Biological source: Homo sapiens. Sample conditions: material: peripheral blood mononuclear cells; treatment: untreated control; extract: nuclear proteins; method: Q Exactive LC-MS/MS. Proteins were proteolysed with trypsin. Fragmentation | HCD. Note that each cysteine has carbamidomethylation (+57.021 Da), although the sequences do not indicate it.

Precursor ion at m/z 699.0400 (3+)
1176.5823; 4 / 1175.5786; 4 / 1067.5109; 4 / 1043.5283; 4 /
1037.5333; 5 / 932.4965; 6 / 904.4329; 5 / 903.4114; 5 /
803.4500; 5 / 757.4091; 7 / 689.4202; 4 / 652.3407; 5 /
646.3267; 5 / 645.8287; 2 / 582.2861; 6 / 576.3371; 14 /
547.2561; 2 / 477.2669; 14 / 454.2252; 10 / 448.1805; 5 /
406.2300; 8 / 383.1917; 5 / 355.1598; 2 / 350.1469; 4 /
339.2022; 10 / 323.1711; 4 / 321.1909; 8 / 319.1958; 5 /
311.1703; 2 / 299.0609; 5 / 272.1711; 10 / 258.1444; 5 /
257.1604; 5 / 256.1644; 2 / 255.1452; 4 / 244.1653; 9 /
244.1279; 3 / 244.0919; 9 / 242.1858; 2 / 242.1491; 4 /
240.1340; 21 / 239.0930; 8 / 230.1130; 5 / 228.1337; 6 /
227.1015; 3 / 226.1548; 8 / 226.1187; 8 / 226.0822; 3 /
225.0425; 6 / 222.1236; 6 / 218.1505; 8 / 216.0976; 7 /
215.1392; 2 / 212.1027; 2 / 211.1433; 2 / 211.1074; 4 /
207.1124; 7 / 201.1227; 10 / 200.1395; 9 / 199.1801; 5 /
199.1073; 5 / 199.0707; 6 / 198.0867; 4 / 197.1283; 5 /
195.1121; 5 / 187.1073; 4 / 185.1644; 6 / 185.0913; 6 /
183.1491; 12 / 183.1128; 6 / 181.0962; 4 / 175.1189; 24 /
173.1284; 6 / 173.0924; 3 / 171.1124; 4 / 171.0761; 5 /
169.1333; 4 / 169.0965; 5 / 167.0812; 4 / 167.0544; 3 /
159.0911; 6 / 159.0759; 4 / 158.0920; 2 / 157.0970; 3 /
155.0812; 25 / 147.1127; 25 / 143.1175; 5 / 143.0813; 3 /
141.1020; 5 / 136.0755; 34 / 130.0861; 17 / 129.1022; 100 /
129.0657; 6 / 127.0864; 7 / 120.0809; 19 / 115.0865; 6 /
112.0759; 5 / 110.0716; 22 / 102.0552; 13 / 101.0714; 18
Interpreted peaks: 147.1127 = y1 | 218.1505 = y2 | 319.1958 = y3 | 406.2300 = y4 | 477.2669 = y5 | 576.3371 = y6 | 689.4202 = y7 | 803.4500 = y8 | 932.4965 = y9 | 1175.5786 = y11 | 652.3407 = y12^2+ | 757.4091 = y14^2+ | 240.1340 = b2 | 339.2022 = b3 | 454.2252 = b4 | 582.2861 = b5 | 129.1022 = y1-18 | 130.0861 = y1-17 | 200.1395 = y2-18 | 201.1227 = y2-17 | 1043.5283 = y10-17 | 222.1236 = b2-18 | 321.1909 = b3-18 | 258.1444 = int. VAS | 101.0714 = imm. Q | 102.0552 = imm. E | 1176.5823 = y11 M+1
Best hit: [Gln->pyro-Glu]-QKVDQPLKDQENLVASTAK
Assignment confidence: very strong, 99%
Lower-ranked matches: none
Molecular formula: C90H151N25O32
Intensity explained: 43%
Protein: Zinc finger and BTB domain-containing protein 11 (ZBTB11, O95625)
Position in protein: 475-493
Taxon: Homo sapiens
Residues whose order the peaks leave open: Q1-K2, P6-L7, D9-Q10